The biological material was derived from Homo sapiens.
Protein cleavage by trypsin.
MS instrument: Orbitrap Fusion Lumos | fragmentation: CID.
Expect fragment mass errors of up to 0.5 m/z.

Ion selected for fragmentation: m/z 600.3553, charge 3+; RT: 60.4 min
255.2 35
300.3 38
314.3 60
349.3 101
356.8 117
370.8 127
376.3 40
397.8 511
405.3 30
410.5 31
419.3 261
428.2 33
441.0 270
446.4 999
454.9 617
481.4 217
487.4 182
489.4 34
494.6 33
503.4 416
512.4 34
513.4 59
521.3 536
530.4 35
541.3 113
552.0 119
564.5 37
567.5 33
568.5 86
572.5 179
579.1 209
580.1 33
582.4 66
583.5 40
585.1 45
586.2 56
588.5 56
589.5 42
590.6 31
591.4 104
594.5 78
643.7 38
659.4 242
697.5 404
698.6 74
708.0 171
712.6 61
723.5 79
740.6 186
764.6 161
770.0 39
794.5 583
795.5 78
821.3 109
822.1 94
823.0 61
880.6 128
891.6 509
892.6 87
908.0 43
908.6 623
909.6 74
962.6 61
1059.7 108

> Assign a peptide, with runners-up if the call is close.
[+229.1629]-RPGSLPAPPPSQLPR - high

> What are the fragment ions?
513.4 y4, 697.5 y6 +PS, 349.3 y6 2+, 794.5 y7 +P, 397.8 y7 2+, 891.6 y8 +P, 446.4 y8 2+, 962.6 y9 +A, 1059.7 y10 +P, 530.4 y10 2+, 314.3 b4 2+, 740.6 b5 +L, 370.8 b5 2+, 419.3 b6 2+ +P, 908.6 b7 +A, 454.9 b7 2+, 503.4 b8 2+ +P, 552.0 b9 2+ +P, 764.6 b13 2+, 255.2 y2-NH3, 582.4 y5-H2O, 521.3 y10-H2O 2+, 723.5 b5-NH3, 591.4 b10-H2O 2+, 512.4 a3, 712.6 a5, 698.6 y6 isotope, 795.5 y7 isotope, 892.6 y8 isotope, 909.6 b7 isotope